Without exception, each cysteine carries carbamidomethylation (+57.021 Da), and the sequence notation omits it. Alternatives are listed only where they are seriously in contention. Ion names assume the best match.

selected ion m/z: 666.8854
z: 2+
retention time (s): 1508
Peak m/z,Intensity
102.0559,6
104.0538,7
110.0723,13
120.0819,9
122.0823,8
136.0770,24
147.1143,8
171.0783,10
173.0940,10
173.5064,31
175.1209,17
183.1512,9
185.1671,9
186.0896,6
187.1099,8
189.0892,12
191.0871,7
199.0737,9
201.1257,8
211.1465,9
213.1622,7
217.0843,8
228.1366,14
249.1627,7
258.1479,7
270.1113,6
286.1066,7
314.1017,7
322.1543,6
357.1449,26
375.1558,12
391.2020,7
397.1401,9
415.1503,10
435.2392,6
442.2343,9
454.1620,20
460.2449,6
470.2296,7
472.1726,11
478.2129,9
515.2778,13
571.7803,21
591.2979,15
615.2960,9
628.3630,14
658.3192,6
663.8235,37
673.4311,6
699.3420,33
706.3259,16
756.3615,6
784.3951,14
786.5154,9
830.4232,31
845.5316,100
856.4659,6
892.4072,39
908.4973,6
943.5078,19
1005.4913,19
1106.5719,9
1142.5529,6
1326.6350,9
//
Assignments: 120.0819 F immonium, 173.0940 b2, 175.1209 y1, 270.1113 b3-H2O, 357.1449 b4-H2O, 375.1558 b4, 470.2296 b5-H2O, 845.5316 y7
Putative peptide: ATDSIPIIFTVR
ID confidence: highly likely
Mods: none | Theoretical neutral mass: 1331.7449 Da | Precursor error: +8.5 ppm | Share of listed intensity explained: 22% | From protein: Pentafunctional AROM polypeptide (ARO1, P08566) | Position in protein: 1128-1139 | Taxon: Saccharomyces cerevisiae | Measured neutral mass: 1331.756 Da

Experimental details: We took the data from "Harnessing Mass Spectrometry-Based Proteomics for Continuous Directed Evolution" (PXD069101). Material from Saccharomyces cerevisiae was analysed. Sample details: method: nano C18 LC, Orbitrap Fusion DDA, label-free. The digesting enzyme was trypsin. Fragmentation method: HCD.